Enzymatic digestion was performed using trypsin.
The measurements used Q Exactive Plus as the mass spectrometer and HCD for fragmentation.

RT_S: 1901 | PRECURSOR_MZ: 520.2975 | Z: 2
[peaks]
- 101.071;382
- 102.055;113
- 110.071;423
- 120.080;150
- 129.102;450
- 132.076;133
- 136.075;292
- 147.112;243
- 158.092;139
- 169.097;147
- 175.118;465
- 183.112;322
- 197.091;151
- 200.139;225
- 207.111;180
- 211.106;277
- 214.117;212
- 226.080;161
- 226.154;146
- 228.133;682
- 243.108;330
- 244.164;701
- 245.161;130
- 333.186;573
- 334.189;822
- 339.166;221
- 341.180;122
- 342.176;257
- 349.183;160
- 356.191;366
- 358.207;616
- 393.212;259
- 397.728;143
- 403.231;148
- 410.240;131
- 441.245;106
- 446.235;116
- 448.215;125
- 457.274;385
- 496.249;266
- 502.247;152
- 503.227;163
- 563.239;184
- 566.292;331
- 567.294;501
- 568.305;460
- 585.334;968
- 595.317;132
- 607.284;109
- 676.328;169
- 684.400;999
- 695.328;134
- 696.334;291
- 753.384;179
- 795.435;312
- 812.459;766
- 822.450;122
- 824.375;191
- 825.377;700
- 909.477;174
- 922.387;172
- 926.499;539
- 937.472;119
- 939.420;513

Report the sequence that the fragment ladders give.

The neutral mass calculated from the precursor m/z 520.2975 and charge 2+ is 1038.580 Da.

We read the y series from the C-terminus, starting from water plus a proton (19.018):
y1 147.112: +128.094 = K
y2 244.164: +97.052 = P
y3 358.207: +114.043 = N
y4 457.274: +99.067 = V
y5 585.334: +128.060 = Q
y6 684.400: +99.066 = V
y7 812.459: +128.059 = Q
y8 926.499: +114.040 = N
Subtracting the last y ion from MH+: 113.09 = L/I

The b ions, taken from the N-terminus, build up from a proton (1.007):
b2 228.133: +227.126 = possibly A + R, or L/I + N, or Q + V (order not shown)
b3 356.191: +128.058 = Q

Peptide match INQVQVNPK; calc. mass 1038.582 Da. The masses do not tell L from I, so that choice is not read from the ladders.

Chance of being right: 99%
Annotated peaks: 684.40: y6+, 585.33: y5+, 334.19: y6-NH3++, 812.46: y7+, 244.16: y2+, 228.13: b2+, 358.21: y3+, 926.50: y8+, 568.31: y5-NH3+, 129.10: y1-H2O+, 457.27: y4+, 101.07: immonium Q, 356.19: b3+, 566.29: b5-NH3+, 243.11: int. NQ, 795.44: y7-NH3+, 211.11: b2-NH3+, 342.18: int. NQV, 147.11: y1+, 200.14: a2+, 339.17: b3-NH3+, 214.12: int. VN, 909.48: y8-NH3+, 226.15: y2-H2O+, 341.18: y3-NH3+, 441.25: int. VQVN